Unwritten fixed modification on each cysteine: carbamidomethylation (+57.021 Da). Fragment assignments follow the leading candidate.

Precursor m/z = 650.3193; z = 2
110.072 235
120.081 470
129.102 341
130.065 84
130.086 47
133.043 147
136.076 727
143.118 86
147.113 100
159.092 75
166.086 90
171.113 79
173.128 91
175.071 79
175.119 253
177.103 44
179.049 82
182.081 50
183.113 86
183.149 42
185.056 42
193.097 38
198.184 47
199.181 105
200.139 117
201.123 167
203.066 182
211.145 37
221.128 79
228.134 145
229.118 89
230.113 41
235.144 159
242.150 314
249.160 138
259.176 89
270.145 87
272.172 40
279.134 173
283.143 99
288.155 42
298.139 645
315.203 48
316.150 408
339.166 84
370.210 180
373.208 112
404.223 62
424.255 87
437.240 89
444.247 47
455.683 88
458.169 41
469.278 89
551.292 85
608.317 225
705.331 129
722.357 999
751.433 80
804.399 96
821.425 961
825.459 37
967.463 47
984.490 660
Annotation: 175.119 y1 | 404.223 y3 | 551.292 y4 | 608.317 y5 | 722.357 y6 | 821.425 y7 | 984.490 y8 | 203.066 b2 | 316.150 b3 | 705.331 y6-17 | 804.399 y7-17 | 967.463 y8-17 | 185.056 b2-18 | 298.139 b3-18 | 175.071 a2 | 288.155 a3 | 173.128 internal SL-28 | 183.113 internal SL-18 | 201.123 internal SL | 230.113 internal TQ | 120.081 imm F | 136.076 imm Y
Peptide call: DSLYVNGFTQR
Confidence: 0.99
PTMs: none
Molecular formula: C57H86N16O19
Explained intensity: 61%
Bonds covered: 8 of 10
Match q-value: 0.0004
Source protein: Mucin-16 (MUC16, Q8WXI7)
Measured neutral mass: 1298.624 Da
Order taken from the database: D1-S2, T9-Q10

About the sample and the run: This sample is of Homo sapiens origin. Sputum solubilised with DTT in PBS, centrifuged; RapiGest, iodoacetamide alkylation, trypsin digestion, Evotip C18 desalting; label-free nano-LC-MS/MS on Q Exactive HF, 35 min gradient, data-dependent top-16 HCD, positive mode. Experimental condition: material: sputum. Proteins were digested with trypsin. Mass spectrometer: Q Exactive HF.